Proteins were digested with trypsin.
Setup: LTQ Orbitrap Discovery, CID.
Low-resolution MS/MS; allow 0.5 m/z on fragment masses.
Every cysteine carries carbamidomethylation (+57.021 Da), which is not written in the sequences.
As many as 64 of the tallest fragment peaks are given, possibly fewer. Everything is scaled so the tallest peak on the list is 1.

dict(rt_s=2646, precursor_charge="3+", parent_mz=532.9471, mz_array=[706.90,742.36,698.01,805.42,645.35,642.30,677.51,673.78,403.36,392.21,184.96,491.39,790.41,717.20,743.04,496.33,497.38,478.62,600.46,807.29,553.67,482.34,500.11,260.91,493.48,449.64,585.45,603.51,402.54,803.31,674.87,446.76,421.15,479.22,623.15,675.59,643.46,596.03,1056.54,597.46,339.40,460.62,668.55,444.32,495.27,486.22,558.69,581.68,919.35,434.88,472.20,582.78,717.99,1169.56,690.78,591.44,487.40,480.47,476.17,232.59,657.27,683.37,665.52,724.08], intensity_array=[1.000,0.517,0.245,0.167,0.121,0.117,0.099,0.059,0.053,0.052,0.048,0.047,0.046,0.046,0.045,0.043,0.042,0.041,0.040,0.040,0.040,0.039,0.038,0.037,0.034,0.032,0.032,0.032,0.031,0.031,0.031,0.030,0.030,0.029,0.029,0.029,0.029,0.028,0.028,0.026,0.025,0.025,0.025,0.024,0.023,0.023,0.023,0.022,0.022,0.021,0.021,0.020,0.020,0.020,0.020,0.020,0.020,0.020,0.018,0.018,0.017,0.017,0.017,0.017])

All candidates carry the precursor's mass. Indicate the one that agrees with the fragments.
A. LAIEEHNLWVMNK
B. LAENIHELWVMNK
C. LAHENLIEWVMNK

Best fit: B

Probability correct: 99%
Fragment annotation: 392.21 is y_3, 491.39 is y_4, 585.45 is y_9²⁺, 603.51 is b_10²⁺, 642.30 is y_10²⁺, 677.51 is y_5, 698.01 is y_11-H2O²⁺, 706.90 is y_11²⁺, 742.36 is y_12²⁺, 790.41 is y_6, 807.29 is b_7, 919.35 is y_7, 1056.54 is y_8, 1169.56 is y_9